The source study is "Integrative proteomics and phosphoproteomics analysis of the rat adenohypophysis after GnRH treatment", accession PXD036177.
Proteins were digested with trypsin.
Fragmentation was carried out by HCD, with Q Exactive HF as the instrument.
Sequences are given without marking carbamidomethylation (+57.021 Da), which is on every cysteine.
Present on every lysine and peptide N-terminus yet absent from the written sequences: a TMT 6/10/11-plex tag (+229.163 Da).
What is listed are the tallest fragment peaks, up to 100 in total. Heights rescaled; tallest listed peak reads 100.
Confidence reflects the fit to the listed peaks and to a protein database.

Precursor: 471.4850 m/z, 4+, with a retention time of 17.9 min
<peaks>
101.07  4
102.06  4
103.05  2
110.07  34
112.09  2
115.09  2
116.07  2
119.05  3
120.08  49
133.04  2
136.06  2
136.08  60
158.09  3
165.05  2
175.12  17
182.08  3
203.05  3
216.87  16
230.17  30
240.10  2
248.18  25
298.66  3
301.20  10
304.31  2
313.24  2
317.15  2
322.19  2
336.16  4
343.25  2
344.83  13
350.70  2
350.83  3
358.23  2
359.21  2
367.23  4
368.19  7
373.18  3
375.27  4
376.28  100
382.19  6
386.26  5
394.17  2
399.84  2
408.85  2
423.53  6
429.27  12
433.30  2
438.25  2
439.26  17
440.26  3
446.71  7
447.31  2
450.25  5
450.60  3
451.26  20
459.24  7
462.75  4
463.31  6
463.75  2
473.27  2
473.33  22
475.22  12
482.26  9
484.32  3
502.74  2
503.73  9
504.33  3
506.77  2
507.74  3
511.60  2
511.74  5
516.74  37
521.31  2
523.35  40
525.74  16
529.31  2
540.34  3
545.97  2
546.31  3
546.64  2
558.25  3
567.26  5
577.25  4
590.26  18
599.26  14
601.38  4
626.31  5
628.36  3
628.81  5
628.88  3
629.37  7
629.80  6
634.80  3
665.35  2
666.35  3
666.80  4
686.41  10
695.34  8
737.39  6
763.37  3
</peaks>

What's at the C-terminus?
K = lysine.

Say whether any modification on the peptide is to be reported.
Yes, record oxidation on M9.

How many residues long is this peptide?
The peptide is 12 residues long.

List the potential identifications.
- HDGSHEGTM[+15.9949]YFK (99%)

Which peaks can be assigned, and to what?
immonium E 102.06, immonium H 110.07, immonium F 120.08, immonium Y 136.08, tag ion 230.17, b7+++ 317.15, b8+++ 350.83, b1 367.23, b5-H2O++ 373.18, y1 376.28, b5++ 382.19, b9+++ 399.84, b6++ 446.71, y5-NH3++ 459.24, b7++ 475.22, b2 482.26, b8-H2O++ 516.74, y2 523.35, b8++ 525.74, b9-H2O++ 590.26, b9++ 599.26, b4 626.31, y3 686.41, b5 763.37

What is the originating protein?
Tubulin-specific chaperone E (Tbce, Q5FVQ9), residues 49 to 60 (other genes whose proteins hold it: 1).

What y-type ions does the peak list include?
y1, y2 and y3.

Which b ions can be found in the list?
b1, b2, b4, b5, b6, b7, b8 and b9.